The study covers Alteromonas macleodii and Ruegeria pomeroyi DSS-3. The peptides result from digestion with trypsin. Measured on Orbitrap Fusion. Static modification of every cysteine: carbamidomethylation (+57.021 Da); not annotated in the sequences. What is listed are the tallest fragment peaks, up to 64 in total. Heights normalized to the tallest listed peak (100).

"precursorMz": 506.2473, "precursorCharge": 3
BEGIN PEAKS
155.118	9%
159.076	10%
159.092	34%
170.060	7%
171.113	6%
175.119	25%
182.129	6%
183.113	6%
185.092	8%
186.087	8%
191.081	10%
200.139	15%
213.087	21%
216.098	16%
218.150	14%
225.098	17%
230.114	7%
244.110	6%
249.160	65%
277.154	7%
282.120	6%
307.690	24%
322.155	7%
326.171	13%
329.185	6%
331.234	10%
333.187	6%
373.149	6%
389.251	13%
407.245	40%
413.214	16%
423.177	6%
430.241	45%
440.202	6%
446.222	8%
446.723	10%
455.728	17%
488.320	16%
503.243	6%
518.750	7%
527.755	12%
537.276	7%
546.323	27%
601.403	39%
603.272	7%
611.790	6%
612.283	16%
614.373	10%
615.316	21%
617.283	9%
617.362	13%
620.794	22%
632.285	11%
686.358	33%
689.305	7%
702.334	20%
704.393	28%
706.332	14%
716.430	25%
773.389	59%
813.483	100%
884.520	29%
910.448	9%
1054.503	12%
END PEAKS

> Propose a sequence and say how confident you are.
LYWGSHSAGQPGTR (0.99)

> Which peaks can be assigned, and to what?
m/z 159.076: SA internal
m/z 159.092: imm(W)
m/z 175.119: y1
m/z 186.087: GQ internal
m/z 216.098: SAG internal
m/z 225.098: SH internal
m/z 244.110: WG internal
m/z 249.160: a2
m/z 277.154: b2
m/z 282.120: GSH internal
m/z 333.187: y3
m/z 413.214: y4-NH3
m/z 430.241: y4
m/z 446.723: y9-H2O++
m/z 455.728: y9++
m/z 518.750: y11-H2O++
m/z 527.755: y11++
m/z 611.790: y12-H2O++
m/z 612.283: b12-H2O++
m/z 615.316: y6
m/z 620.794: y12++
m/z 686.358: y7
m/z 773.389: y8
m/z 910.448: y9
m/z 1054.503: y11
Looks chimeric with: KAPDLVLTR/2 at m/z 506.81, with b2 200.139, y3 389.251, y4 488.320, y5 601.403, y6 716.430, y7 813.483, y8 884.520